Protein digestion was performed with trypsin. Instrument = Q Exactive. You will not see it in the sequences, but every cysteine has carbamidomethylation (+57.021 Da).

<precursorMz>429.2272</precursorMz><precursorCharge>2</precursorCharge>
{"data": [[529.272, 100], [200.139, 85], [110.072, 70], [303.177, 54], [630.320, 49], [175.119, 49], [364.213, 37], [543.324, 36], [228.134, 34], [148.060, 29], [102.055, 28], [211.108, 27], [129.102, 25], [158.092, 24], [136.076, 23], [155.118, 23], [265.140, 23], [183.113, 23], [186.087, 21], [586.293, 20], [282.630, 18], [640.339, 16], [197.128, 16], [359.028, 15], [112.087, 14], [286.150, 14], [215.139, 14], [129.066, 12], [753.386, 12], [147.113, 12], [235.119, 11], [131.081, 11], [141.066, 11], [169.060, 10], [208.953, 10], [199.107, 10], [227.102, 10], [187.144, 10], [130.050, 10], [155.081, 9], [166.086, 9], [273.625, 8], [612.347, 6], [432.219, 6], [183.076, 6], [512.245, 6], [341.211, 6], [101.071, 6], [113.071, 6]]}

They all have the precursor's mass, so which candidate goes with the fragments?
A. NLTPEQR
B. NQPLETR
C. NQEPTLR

Choose A, NLTPEQR. Matched b and y ions: 7 for A, 1 for B and 1 for C.

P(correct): 0.99
Fragment ions:
Q immonium: 101.071
E immonium: 102.055
R-NH3 immonium: 112.087
y1-NH3: 158.092
y1: 175.119
int(LT-CO): 187.144
int(LT-H2O): 197.128
int(TP): 199.107
a2: 200.139
b2-NH3: 211.108
int(LT): 215.139
int(PE): 227.102
b2: 228.134
y4++: 265.140
y2-NH3: 286.150
y2: 303.177
y3: 432.219
y4-NH3: 512.245
y4: 529.272
y5: 630.320